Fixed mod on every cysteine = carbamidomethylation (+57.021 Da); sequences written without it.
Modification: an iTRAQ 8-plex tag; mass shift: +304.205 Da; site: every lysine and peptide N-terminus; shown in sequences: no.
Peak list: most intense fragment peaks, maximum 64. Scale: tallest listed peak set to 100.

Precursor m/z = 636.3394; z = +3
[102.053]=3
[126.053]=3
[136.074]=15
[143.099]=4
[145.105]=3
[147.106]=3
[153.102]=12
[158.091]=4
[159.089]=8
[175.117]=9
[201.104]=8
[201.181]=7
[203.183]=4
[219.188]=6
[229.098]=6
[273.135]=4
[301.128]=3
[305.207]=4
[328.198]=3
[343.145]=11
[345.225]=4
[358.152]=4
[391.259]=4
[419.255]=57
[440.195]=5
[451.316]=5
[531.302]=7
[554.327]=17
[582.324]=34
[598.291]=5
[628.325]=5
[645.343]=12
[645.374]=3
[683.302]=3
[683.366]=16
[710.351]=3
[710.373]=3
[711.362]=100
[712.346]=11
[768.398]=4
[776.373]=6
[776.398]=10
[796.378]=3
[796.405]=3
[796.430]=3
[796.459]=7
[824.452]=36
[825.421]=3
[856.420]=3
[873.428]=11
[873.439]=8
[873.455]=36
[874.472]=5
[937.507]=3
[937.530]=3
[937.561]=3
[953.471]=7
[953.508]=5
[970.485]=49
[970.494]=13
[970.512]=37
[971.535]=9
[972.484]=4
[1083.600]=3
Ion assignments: 136.074 -> imm(Y) | 158.091 -> y1-NH3 | 159.089 -> imm(W) | 175.117 -> y1 | 201.104 -> internal PM-CO | 229.098 -> internal PM | 273.135 -> internal NW-CO | 301.128 -> internal NW | 328.198 -> y3-NH3 | 343.145 -> internal PMN | 345.225 -> y3 | 358.152 -> internal NWG | 391.259 -> a1 | 419.255 -> b1 | 440.195 -> internal PPMN | 531.302 -> y4 | 554.327 -> a2 | 582.324 -> b2 | 628.325 -> y5-NH3 | 645.343 -> y5 | 683.302 -> internal PPMNWG | 683.366 -> a3 | 711.362 -> b3 | 776.398 -> y6 | 824.452 -> b4 | 856.420 -> y7-NH3 | 873.439 -> y7 | 937.530 -> b5 | 953.471 -> y8-NH3 | 970.494 -> y8
Putative peptide: NYEIIPPMNWGIR [high]
Modifications: only the fixed ones; Molecular formula: C81[13C]7H135N22[15N]O22S; Calculated monoisotopic mass: 1906.0078 Da; Cleavages seen: 11 of 12; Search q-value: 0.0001; Precursor neutral mass: 1905.996 Da; Stretches of unproven order: G11-I12

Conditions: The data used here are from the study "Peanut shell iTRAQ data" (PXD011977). The sample material stems from Arachis hypogaea. The sample: run type: fraction series; material: shell; extract: high-pH reversed-phase peptide fraction; itraq channels: mixed treatment conditions. Proteins were digested with trypsin. Note that the instrument was TripleTOF 5600.